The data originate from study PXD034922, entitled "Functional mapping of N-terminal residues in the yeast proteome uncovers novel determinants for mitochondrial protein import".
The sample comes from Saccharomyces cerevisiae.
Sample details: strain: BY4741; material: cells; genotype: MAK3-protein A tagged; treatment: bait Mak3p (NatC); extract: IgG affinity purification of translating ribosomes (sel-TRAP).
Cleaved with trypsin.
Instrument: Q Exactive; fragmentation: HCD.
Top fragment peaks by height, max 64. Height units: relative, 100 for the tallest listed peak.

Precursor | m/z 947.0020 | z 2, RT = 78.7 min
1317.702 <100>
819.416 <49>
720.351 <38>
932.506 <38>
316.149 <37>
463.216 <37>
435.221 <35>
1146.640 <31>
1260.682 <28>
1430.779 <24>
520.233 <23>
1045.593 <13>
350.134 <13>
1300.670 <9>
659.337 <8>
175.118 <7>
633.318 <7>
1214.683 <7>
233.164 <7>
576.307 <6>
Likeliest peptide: LSDFIGNTLIVSLTEDR, probability 99%
PTMs: none
Theoretical neutral mass: 1891.9891 Da
Explained intensity: 96%
Cleavages seen: 12 of 16
Protein's organism: Saccharomyces cerevisiae
Measured neutral mass: 1891.989 Da
Annotated peaks: y1 (175.118) | b3 (316.149) | SDF internal (350.134) | a4 (435.221) | b4 (463.216) | y4 (520.233) | b5 (576.307) | b6 (633.318) | y6 (720.351) | y7 (819.416) | y8 (932.506) | y9 (1045.593) | y10 (1146.640) | b12 (1260.682) | y12-NH3 (1300.670) | y12 (1317.702) | y13 (1430.779)